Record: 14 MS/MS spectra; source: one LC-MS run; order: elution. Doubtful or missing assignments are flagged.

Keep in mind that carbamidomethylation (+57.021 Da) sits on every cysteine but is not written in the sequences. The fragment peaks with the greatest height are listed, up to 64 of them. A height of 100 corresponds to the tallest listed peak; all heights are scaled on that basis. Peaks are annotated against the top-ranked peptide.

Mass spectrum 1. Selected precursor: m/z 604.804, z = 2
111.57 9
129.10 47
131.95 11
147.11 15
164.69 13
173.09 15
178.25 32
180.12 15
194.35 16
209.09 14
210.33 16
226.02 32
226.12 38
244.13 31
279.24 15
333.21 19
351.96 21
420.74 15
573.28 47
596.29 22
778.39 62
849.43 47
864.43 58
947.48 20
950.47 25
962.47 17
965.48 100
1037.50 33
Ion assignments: 147.11 is y1; 333.21 is y3; 864.43 is y8; 965.48 is y9; 244.13 is b2; 129.10 is y1-H2O; 947.48 is y9-H2O; 226.12 is b2-H2O; 596.29 is prec-NH3++
Sequence: DKTSDTLDSVK
Posterior probability: 85%
Also possible: none of these (confidence 15%)
Calculated mass: 1207.5932 Da
Explained intensity: 43%
Bond coverage: 4 of 10
From protein: Plant Late Embryo Abundant (LEA) related (lea-1, H2FLL1)

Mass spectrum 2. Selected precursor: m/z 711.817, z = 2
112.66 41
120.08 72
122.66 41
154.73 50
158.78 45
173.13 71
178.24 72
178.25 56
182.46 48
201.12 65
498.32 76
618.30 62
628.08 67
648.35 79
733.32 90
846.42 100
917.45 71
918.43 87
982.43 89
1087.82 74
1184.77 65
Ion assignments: nothing assigned
Sequence: no confident match

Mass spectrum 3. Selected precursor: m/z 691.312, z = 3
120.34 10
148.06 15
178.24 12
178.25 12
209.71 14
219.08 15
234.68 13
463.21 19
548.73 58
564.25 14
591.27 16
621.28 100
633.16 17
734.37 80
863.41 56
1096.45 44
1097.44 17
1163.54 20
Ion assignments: nothing assigned
Sequence: unknown

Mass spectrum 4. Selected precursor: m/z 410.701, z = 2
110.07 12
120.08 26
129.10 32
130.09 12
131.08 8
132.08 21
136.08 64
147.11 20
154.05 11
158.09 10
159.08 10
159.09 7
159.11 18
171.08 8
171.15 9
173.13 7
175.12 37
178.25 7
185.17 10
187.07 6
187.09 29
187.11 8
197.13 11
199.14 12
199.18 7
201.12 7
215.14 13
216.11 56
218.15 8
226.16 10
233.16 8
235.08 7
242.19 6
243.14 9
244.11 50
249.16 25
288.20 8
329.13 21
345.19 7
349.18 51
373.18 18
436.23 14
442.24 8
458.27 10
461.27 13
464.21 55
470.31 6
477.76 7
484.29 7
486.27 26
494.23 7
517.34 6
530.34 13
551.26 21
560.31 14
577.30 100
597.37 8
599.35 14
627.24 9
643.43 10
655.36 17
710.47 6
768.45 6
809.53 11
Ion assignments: 175.12 is y1; 349.18 is y3; 464.21 is y4; 577.30 is y5; 244.11 is b2; 158.09 is y1-NH3; 373.18 is y6-H2O++; 216.11 is a2; 159.09 is Imm-W
Sequence: GWLDSSR
Posterior probability: 60%
Also possible: none of these (confidence 40%)

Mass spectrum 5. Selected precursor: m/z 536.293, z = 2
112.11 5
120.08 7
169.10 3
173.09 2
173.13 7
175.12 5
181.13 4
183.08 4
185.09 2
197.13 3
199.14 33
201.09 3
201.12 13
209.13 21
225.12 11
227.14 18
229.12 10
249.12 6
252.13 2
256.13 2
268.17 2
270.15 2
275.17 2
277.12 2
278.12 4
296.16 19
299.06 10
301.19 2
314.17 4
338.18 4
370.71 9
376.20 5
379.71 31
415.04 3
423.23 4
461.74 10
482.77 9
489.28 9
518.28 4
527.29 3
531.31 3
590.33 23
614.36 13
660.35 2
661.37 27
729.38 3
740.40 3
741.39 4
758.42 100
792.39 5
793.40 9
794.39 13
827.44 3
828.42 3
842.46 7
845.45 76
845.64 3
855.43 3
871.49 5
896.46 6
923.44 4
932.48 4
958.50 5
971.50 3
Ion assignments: nothing assigned
Sequence: unassigned

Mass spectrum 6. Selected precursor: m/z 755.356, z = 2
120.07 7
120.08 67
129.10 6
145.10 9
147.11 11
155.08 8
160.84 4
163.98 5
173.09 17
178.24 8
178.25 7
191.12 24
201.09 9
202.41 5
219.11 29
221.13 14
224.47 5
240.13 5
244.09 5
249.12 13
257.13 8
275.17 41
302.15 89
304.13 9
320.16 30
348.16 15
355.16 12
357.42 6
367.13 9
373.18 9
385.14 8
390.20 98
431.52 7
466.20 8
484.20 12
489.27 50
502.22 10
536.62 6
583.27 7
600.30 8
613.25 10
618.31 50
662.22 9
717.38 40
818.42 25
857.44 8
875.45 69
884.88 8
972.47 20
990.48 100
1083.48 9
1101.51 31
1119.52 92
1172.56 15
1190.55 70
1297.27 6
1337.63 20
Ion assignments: nothing assigned
Sequence: unidentified

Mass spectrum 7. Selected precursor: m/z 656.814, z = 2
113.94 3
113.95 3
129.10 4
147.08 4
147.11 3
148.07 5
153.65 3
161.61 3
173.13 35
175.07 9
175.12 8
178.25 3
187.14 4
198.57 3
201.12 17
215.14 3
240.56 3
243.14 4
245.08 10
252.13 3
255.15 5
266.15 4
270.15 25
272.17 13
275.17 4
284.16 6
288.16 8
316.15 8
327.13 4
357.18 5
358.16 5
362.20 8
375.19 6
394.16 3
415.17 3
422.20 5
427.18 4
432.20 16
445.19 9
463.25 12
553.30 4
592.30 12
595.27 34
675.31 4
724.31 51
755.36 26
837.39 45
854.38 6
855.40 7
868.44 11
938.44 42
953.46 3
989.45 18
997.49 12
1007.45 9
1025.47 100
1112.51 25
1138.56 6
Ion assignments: 175.12 is y1; 272.17 is y2; 432.20 is y3; 595.27 is y4; 724.31 is y5; 837.39 is y6; 938.44 is y7; 1025.47 is y8; 1138.56 is y9; 175.07 is b2; 288.16 is b3; 375.19 is b4; 255.15 is y2-NH3; 1007.45 is y8-H2O; 270.15 is b3-H2O; 357.18 is b4-H2O; 147.08 is a2; 173.13 is int. SI-CO; 187.14 is int. TL-CO; 201.12 is int. SI; 215.14 is int. TL; 243.14 is int. LE
Sequence: SSISTLEYCPR
Posterior probability: 99%
Calculated mass: 1311.6129 Da
Explained intensity: 65%
Bond coverage: 9 of 10
From protein: WD_REPEATS_REGION domain-containing protein (CELE_F49D11.10, A7DT40)

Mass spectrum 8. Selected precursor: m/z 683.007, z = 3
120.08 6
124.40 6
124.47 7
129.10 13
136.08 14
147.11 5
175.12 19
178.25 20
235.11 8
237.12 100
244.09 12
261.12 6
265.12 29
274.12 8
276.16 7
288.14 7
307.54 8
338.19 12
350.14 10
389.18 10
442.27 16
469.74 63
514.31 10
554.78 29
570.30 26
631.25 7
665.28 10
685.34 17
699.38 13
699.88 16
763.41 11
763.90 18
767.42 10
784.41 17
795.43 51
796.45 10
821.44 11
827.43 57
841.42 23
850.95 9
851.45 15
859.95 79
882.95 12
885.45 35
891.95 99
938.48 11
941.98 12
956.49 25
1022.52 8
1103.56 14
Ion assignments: 175.12 is y1; 699.38 is y11++; 763.41 is y12++; 827.43 is y14++; 891.95 is y15++; 265.12 is b2; 795.43 is y14-CH4SO++; 859.95 is y15-CH4SO++; 882.95 is y15-H2O++; 237.12 is a2; 120.08 is Imm-F; 136.08 is Imm-Y; 699.88 is y11++ isotope
Sequence: TYEGAQFQYGIM(ox)RPLTR
Posterior probability: 85%
Also possible: none of these (confidence 15%)
Calculated mass: 2045.9993 Da
Explained intensity: 49%
Bond coverage: 5 of 16
From protein: Ulp1 protease family, C-terminal catalytic domain containing protein (CELE_Y94H6A.10, Q75MI6)

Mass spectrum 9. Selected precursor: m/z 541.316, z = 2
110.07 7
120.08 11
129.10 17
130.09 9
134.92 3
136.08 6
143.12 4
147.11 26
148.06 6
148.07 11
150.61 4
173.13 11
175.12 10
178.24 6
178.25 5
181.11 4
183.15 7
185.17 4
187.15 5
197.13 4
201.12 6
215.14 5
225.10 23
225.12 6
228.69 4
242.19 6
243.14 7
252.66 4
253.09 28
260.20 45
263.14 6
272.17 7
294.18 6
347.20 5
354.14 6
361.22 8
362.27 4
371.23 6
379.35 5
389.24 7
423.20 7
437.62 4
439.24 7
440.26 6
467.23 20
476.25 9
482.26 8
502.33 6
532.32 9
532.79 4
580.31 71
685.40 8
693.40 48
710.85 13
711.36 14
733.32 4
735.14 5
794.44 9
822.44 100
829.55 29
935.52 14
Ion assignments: nothing assigned
Sequence: unknown

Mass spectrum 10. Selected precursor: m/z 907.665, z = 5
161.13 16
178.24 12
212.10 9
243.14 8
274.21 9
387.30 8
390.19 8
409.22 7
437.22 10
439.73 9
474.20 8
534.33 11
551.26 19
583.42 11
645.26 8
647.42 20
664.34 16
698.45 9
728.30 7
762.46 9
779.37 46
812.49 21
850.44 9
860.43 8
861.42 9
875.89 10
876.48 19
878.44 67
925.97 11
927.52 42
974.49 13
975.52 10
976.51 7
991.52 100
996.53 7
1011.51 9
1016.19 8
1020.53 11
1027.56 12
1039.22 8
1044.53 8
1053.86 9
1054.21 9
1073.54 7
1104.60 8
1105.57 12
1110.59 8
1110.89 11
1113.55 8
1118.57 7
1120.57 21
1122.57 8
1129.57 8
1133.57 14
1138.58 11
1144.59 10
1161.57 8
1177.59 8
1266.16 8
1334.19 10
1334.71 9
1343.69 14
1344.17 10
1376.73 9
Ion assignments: nothing assigned
Sequence: no peptide assigned

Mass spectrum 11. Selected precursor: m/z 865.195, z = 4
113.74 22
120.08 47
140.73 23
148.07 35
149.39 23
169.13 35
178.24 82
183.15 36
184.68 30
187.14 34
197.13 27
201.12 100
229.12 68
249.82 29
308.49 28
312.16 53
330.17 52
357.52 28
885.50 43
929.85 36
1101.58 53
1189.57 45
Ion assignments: nothing assigned
Sequence: unidentified

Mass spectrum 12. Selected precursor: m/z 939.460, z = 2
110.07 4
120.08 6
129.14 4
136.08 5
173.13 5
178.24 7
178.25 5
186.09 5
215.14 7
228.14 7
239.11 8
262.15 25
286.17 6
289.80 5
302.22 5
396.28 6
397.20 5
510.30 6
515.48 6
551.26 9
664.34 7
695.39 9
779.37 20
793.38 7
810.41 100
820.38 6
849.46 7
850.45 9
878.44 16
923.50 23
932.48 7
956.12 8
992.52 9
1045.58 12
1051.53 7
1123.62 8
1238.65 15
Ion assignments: nothing assigned
Sequence: no reliable match

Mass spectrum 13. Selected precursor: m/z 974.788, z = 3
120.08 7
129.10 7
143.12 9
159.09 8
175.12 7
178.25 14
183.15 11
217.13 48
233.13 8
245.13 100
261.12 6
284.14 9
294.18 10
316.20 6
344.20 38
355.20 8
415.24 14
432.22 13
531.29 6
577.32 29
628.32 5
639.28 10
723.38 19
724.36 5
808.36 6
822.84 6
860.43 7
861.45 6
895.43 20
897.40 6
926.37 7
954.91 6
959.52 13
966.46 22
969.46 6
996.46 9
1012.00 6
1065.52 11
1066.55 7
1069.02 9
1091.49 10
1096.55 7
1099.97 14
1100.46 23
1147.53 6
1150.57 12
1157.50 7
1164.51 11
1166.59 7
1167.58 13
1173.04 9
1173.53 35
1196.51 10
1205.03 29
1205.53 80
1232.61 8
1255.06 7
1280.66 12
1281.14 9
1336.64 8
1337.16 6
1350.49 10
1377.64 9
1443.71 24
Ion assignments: nothing assigned
Sequence: unidentified

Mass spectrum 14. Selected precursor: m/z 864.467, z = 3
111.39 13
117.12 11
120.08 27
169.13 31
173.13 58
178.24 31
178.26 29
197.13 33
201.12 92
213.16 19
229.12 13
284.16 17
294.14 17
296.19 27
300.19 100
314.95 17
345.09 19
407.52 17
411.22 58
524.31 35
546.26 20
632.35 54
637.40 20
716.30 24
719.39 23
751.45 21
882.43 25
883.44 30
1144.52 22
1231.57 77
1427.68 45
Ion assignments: nothing assigned
Sequence: not identified
A peptide near this m/z would explain some peaks: SIVLPVVDLINPVSFDYSPSMVAK [z=3] - 201.12 is b2; 300.19 is b3; 632.35 is y6; 882.43 is y8; 1231.57 is y11; 1427.68 is y13

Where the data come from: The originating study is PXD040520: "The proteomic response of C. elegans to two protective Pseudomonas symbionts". Sampled organism(s): Caenorhabditis elegans. The study asks how two protective Pseudomonas isolates from the natural C. elegans microbiota change the host proteome. Wild-type worms were raised on peptone-free medium plates with lawns of P. lurida MYb11, P. fluorescens MYb115 or the control E. coli OP50, and were harvested as young adults, with four biological replicates per diet. The sample: material: whole body; genotype: wild type; treatment: Escherichia coli OP50 (control); time: 12 h post L4 (young adult); medium: peptone-free medium plates. The proteins were cleaved with trypsin. Run on Orbitrap Fusion Lumos, fragmented with HCD.